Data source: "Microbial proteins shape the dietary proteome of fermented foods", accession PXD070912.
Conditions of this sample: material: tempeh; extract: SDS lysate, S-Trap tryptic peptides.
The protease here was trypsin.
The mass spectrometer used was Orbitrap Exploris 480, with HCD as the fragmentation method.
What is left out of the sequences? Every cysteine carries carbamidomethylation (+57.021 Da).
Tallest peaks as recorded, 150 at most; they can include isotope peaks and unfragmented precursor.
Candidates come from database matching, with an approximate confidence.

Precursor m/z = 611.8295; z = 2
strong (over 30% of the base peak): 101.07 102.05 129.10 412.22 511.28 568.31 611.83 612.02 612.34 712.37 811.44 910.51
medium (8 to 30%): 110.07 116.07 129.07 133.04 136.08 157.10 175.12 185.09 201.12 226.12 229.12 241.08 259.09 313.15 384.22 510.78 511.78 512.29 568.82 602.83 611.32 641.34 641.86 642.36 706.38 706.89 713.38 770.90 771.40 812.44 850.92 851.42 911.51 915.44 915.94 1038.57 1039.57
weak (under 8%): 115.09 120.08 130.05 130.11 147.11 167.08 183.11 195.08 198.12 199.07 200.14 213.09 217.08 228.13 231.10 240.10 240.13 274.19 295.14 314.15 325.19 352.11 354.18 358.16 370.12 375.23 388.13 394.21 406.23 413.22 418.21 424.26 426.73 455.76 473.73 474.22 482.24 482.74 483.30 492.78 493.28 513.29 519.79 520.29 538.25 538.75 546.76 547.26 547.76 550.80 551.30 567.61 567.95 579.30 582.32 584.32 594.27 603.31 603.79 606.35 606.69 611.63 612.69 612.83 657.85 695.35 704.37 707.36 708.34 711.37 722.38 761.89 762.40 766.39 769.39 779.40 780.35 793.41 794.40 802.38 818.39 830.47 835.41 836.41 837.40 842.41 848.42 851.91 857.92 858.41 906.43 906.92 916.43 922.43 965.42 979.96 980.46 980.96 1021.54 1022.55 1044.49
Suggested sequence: SPQVVAEHTVR - 0.99
Monoisotopic mass: 1221.6466 Da; Precursor error: -1.7 ppm; Matched intensity: 55%; Cleavages seen: 10 of 10; Precursor neutral mass: 1221.644 Da; Residues whose order the peaks leave open: none
Explained peaks:
ion	m/z
y1+	175.12
y2+	274.19
y3+	375.23
y4+	512.29
y5+	641.34
y6+	712.37
y7+	811.44
y7++	406.23
y8+	910.51
y8++	455.76
y9+	1038.57
y9++	519.79
y10++	568.31
b2+	185.09
b3+	313.15
b4+	412.22
b6+	582.32
b7+	711.37
b8+	848.42
y9-NH3+	1021.54
y9-H2O++	510.78
b2-H2O+	167.08
b3-H2O+	295.14
b4-H2O+	394.21
a2+	157.10
a4+	384.22
p-NH3++	603.31
p++	611.83
internal TV-H2O	183.11
internal PQ-CO	198.12
internal QV-CO	200.14
internal TV	201.12
internal PQ	226.12
internal QV	228.13
internal PQV	325.19
internal PQVV	424.26
immonium Q	101.07
immonium E	102.05
immonium H	110.07
b3+ M+1	314.15
b4+ M+1	413.22
y4+ M+1	513.29
y9++ M+1	520.29
y10++ M+1	568.82
y6+ M+1	713.38
y7+ M+1	812.44
y8+ M+1	911.51
y9-NH3+ M+1	1022.55
y9+ M+1	1039.57